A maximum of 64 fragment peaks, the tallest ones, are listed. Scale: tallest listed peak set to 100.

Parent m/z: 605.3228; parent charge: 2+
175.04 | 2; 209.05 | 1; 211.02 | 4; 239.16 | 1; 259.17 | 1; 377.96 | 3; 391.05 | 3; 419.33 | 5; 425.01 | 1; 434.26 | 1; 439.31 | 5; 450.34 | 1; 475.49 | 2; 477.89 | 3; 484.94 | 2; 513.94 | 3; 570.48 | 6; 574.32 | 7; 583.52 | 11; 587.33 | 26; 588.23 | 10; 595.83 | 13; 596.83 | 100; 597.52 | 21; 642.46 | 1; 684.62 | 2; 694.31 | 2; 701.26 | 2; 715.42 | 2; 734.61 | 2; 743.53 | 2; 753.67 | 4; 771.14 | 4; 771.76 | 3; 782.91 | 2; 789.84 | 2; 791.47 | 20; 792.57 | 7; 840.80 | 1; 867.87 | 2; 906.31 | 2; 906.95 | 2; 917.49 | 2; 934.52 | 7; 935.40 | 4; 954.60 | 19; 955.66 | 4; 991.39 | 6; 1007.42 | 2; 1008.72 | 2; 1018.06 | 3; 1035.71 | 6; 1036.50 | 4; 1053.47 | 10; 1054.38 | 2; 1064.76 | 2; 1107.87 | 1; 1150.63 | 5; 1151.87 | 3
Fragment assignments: 175.04: y1 +R, 439.31: y3 +YT, 791.47: y7, 954.60: y8 +Y, 477.89: y8 2+, 1053.47: y9 +V, 419.33: b3 +RVY, 587.33: b5 +PA, 684.62: b6 +P, 934.52: b8 +SY, 570.48: b5-NH3, 917.49: b8-NH3, 743.53: a7, 588.23: b5 isotope, 792.57: y7 isotope, 935.40: b8 isotope, 955.66: y8 isotope, 1054.38: y9 isotope
Top candidate: RVYPAPSYTR
Assignment confidence: 99%
Could also be: none
Mods: none | Theoretical neutral mass: 1208.6302 Da | Explained intensity: 36% | Cleavages seen: 8 of 9 | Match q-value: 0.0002 | Observed mass: 1208.631 Da

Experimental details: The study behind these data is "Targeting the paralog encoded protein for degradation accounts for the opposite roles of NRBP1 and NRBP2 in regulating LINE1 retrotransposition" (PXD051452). Source organism: Homo sapiens. The protease used was trypsin. The fragment scans are low resolution (about ±0.5 m/z).